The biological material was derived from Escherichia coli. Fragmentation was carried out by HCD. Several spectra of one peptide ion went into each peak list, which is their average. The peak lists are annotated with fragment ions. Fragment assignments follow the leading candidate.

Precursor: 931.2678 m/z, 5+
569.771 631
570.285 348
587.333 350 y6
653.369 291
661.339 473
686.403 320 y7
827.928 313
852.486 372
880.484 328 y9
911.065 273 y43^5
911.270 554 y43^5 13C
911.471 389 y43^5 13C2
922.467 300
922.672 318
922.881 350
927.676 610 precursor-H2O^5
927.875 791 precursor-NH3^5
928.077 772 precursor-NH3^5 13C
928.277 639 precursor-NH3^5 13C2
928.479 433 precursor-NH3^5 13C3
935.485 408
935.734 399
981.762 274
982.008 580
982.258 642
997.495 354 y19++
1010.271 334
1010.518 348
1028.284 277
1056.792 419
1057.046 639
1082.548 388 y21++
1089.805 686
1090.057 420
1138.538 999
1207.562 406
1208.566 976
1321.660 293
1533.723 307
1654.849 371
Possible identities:
1. TPVMDALWAN[Deamidated]RPHTLIDASGLEVGLPDRQMGNSEVGHVNLGAGR (toss-up, 55%)